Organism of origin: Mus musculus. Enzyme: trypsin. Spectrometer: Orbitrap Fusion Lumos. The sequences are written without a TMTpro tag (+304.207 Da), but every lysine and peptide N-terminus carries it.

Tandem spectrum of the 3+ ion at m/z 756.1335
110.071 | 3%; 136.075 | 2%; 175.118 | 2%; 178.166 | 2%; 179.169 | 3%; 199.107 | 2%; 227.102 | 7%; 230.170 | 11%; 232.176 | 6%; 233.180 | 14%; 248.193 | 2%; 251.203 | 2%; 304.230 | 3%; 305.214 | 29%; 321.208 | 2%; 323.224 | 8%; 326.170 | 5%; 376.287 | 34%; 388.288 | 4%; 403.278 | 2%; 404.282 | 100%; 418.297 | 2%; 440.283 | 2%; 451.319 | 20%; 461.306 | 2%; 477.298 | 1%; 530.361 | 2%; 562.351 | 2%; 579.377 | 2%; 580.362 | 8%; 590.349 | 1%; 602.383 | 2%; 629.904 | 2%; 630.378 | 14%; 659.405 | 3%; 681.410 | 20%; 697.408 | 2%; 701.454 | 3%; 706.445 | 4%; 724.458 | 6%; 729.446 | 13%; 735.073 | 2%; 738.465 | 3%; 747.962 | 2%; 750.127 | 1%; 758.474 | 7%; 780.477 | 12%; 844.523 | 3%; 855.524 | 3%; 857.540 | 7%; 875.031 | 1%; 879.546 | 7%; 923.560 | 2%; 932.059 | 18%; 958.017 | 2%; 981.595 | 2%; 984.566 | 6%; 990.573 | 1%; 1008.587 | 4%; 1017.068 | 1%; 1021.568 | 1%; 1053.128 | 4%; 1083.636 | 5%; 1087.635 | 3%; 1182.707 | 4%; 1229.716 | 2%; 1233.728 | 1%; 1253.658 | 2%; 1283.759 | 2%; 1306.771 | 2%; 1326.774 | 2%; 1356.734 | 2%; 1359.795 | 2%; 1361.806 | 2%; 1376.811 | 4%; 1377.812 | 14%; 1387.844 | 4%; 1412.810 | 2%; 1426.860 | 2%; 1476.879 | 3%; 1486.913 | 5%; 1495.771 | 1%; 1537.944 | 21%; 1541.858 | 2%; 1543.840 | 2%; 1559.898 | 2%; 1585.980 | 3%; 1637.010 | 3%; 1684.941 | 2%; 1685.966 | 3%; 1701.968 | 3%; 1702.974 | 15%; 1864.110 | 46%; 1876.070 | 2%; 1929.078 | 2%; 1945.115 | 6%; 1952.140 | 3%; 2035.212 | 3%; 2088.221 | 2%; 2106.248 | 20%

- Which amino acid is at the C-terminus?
  Lysine, written K.

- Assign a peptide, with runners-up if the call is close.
  VPEVPKEVVTEK, very high

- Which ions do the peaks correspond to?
  internal-PE-CO at 199.107; internal-PE at 227.102; cleaved tag at 305.214; internal-PEV at 326.170; a1 at 376.287; b1 at 404.282; y1 at 451.319; internal-PK at 530.361; y2-H2O at 562.351; y2 at 580.362; a3 at 602.383; b6²⁺ at 629.904; b3 at 630.378; internal-PKE at 659.405; y3 at 681.410; a4 at 701.454; b4 at 729.446; precursor-H2O³⁺ at 750.127; internal-EVPK at 758.474; y4 at 780.477; internal-PEVPK at 855.524; internal-PKEVV at 857.540; y5 at 879.546; y11²⁺ at 932.059; internal-PEVPKE at 984.566; y6-H2O at 990.573; y6 at 1008.587; b7 at 1387.844; b8 at 1486.913; y8 at 1537.944; b9 at 1585.980; y9 at 1637.010

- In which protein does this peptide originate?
  Titin (Ttn, A2ASS6), residues 12409 to 12420.